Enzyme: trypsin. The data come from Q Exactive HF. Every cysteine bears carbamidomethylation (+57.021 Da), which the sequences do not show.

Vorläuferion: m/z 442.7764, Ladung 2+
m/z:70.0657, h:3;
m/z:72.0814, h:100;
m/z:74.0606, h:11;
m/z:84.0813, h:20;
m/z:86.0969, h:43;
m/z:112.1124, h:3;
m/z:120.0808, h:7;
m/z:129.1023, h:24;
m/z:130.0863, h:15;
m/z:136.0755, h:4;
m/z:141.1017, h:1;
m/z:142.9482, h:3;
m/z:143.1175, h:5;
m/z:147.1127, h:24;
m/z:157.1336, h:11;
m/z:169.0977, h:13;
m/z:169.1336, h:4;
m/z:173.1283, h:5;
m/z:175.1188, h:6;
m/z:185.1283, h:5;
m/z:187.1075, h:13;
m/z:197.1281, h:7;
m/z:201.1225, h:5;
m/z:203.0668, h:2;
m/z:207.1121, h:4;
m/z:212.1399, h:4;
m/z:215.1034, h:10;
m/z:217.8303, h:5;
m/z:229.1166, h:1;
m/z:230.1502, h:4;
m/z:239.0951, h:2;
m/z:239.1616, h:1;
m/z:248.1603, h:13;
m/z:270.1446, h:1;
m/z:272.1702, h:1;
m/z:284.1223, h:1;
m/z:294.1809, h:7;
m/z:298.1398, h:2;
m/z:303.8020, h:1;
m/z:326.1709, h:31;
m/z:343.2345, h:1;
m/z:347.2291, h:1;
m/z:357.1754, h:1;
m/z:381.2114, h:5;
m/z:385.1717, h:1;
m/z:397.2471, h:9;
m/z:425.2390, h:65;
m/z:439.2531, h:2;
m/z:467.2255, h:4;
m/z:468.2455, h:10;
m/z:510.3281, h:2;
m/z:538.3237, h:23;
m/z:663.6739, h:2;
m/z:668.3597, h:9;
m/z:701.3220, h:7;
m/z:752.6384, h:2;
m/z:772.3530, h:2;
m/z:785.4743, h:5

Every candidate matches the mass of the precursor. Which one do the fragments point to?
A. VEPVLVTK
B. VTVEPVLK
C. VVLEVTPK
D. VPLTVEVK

Chosen: A (VEPVLVTK). Tally of matched b and y ions: 8 for A, 3 for B, 2 for C and 4 for D.

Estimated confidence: 99%
Ions assigned: 147.11 is y(1) +K, 248.16 is y(2) +T, 347.23 is y(3) +V, 785.47 is y(7), 229.12 is b(2) +VE, 326.17 is b(3) +P, 425.24 is b(4) +V, 538.32 is b(5) +L, 129.10 is y(1)-H2O, 130.09 is y(1)-NH3, 230.15 is y(2)-H2O, 201.12 is a(2), 397.25 is a(4), 510.33 is a(5), 169.13 is internal PV-CO, 197.13 is internal PV, 439.25 is internal EPVL, 70.07 is immonium P, 72.08 is immonium V, 74.06 is immonium T, 84.08 is immonium K-NH3, 86.10 is immonium L/I